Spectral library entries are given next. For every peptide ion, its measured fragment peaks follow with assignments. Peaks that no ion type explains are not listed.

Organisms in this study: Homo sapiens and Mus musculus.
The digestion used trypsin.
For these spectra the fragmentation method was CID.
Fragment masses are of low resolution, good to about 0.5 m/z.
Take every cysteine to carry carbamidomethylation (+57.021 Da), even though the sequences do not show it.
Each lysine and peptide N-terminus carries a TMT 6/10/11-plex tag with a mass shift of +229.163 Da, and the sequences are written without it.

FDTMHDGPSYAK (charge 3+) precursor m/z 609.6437
376.12	34	y1
397.75	7	y5++
431.14	15	b5++
447.17	50	y2
488.74	87	b6++
492.23	25	b2
517.20	57	b7++
552.33	15	y8++
565.72	17	b8++
603.57	100	parent-H2O+++
668.40	33	y10++
697.19	11	y4
724.26	41	b4
726.48	12	b11++
794.39	32	y5
795.46	8	y5 isotope
851.40	36	y6
852.37	8	y6 isotope
861.17	16	b5
966.42	13	y7
1033.41	10	b7
Estimated confidence: 99%

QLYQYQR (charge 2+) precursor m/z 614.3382
302.90	4	y2
330.25	11	a1
358.08	36	b1
449.02	7	y3-NH3
471.25	42	b2
594.22	12	y4
605.43	100	parent-H2O++
634.30	26	b3
757.30	15	y5
758.47	6	y5 isotope
762.26	38	b4
870.27	32	y6
925.25	19	b5
1053.36	28	b6
1054.46	4	b6 isotope
Estimated confidence: 99%

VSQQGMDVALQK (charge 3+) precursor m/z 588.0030
301.10	3	a1
329.10	9	b1
376.10	45	y1
377.19	6	y1 isotope
488.15	7	b7++
504.27	34	y2
505.20	7	y2 isotope
537.78	31	b8++
573.34	100	b9++
617.37	19	y3
629.82	77	b10++
688.24	9	y4
693.83	10	b11++
975.24	3	b7
1145.47	6	b9
Estimated confidence: 99%